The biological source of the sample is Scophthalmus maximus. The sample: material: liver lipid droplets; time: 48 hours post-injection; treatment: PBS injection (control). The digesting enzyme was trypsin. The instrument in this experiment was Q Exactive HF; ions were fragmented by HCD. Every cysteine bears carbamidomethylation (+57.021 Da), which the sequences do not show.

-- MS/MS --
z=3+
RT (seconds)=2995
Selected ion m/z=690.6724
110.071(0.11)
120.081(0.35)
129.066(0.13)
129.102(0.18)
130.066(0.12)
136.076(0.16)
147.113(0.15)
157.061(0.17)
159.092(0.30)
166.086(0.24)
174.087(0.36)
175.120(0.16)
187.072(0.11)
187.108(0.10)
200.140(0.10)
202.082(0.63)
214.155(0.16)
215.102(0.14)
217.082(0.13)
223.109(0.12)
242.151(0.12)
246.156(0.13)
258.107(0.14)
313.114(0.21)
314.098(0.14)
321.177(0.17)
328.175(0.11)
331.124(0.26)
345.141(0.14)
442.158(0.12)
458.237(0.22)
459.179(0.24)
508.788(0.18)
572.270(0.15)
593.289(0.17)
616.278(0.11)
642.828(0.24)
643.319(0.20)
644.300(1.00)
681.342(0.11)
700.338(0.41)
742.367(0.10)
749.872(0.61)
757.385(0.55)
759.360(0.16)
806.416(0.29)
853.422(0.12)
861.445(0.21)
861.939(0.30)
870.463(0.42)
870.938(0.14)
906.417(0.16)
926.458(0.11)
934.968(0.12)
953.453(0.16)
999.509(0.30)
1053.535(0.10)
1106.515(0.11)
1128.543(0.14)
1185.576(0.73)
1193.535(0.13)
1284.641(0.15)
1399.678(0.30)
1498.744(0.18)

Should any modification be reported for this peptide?
No modifications to list.

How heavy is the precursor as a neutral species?
Neutral mass: 2068.995 Da; formula: (m/z − 1.00728) × 3.

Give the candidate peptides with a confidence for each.
1. NSEQIVDVGEELIGEHSSK [99%]

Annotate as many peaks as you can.
imm H (110.071) | y1-H2O (129.102) | y1 (147.113) | a2 (174.087) | GE internal (187.072) | VD-CO internal (187.108) | b2 (202.082) | QI-CO internal (214.155) | VD internal (215.102) | SE internal (217.082) | QI internal (242.151) | EQ internal (258.107) | b3-H2O (313.114) | b3-NH3 (314.098) | y3 (321.177) | b3 (331.124) | SEQ internal (345.141) | b4-NH3 (442.158) | y4 (458.237) | b4 (459.179) | b5 (572.270) | y11++ (593.289) | y12++ (642.828) | y6 (644.300) | y13++ (700.338) | y14++ (749.872) | y7 (757.385) | y15++ (806.416) | y16-H2O++ (861.445) | y16-NH3++ (861.939) | y8 (870.463) | y17-NH3++ (926.458) | y17++ (934.968) | b18-H2O++ (953.453) | y9 (999.509) | y10 (1128.543) | y11 (1185.576) | y12 (1284.641) | y13 (1399.678) | y14 (1498.744)

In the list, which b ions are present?
b2, b3, b4 and b5.

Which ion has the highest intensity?
m/z: 644.300 | Ion: y6 | Description: the last 6 residues (GEHSSK), charge 1+